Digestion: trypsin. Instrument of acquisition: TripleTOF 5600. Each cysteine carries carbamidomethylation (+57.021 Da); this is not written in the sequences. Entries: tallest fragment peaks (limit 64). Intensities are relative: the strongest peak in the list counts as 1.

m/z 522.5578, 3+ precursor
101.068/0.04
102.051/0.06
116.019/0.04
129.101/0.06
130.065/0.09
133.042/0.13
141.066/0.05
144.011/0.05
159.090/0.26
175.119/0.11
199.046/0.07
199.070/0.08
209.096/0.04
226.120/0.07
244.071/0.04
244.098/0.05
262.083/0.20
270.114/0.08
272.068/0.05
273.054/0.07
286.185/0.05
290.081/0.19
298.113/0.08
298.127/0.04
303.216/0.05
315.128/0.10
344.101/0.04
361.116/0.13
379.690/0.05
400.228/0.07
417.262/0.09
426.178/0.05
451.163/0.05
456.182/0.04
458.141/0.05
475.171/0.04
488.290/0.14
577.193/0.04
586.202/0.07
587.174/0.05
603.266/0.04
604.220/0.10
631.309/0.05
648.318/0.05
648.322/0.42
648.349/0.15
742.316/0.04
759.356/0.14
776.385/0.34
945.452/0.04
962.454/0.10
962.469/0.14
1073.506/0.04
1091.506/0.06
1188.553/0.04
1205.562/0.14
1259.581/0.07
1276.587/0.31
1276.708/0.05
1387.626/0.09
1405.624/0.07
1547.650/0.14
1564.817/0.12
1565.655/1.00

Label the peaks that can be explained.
{"y1": 175.119, "y2": 303.216, "y3": 417.262, "y4": 488.290, "y5": 648.322, "y6": 776.385, "y7": 962.469, "y8": 1091.506, "y9": 1205.562, "y9++": 603.266, "y10": 1276.587, "y11": 1405.624, "b2": 290.081, "b3": 361.116, "y2-NH3": 286.185, "y3-NH3": 400.228, "y5-NH3": 631.309, "y6-NH3": 759.356, "y7-NH3": 945.452, "y8-H2O": 1073.506, "y10-NH3": 1259.581, "y11-H2O": 1387.626, "b2-H2O": 272.068, "b4-NH3": 458.141, "b5-H2O": 586.202, "b5-NH3": 587.174, "a1": 133.042, "a2": 262.083, "precursor": 1565.655, "internal EAN": 315.128, "internal EWQC": 604.220, "W immonium": 159.090}

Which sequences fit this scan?
CEANEWQCANKR
Posterior probability: 99%